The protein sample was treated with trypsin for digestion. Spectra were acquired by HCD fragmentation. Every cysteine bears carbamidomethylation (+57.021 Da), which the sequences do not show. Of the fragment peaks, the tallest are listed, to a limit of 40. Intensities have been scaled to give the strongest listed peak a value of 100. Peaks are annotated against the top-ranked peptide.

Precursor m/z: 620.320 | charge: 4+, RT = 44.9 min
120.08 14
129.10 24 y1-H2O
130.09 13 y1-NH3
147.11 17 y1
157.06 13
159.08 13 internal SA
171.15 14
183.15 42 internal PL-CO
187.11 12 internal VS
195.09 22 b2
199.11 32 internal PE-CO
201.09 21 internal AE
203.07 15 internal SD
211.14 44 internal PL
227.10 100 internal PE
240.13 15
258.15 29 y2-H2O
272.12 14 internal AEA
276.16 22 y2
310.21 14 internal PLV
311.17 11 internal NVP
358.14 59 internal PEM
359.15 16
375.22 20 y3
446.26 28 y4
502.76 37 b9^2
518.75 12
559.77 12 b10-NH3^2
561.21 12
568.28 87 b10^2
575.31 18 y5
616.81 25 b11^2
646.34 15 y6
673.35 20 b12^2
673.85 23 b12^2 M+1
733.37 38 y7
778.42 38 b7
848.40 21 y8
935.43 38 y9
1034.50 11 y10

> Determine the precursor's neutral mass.
The neutral mass is 2477.251 Da, from (m/z − 1.00728) × 4.

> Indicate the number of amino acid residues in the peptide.
The peptide is 23 residues long.

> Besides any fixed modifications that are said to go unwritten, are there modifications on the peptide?
None.

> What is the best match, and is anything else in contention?
GHKIENVPEMPLVVSDSAEAVEK - 0.99

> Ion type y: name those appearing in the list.
y1, y2, y3, y4, y5, y6, y7, y8, y9 and y10.